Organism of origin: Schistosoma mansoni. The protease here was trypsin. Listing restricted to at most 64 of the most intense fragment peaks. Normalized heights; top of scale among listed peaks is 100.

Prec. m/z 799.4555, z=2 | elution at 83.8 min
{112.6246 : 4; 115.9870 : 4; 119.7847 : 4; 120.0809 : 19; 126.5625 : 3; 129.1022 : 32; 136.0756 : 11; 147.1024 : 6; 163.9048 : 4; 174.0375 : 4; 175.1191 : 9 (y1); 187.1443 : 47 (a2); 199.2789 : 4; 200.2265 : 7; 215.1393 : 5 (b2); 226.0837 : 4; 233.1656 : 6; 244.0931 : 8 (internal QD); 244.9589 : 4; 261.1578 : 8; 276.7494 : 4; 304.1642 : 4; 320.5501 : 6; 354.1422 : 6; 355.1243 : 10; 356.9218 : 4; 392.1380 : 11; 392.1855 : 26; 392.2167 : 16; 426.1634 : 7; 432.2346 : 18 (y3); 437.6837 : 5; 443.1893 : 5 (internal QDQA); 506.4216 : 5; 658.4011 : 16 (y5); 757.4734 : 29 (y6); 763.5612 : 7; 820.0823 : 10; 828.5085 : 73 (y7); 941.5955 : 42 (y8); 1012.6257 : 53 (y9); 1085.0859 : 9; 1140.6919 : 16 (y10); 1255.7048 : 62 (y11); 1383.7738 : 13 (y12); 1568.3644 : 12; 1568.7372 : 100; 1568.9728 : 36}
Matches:
  TIQDQALAVLLAWR, probability 99%
Elemental formula: C73H120N20O20
Intensity explained: 50%
Bond coverage: 10 of 13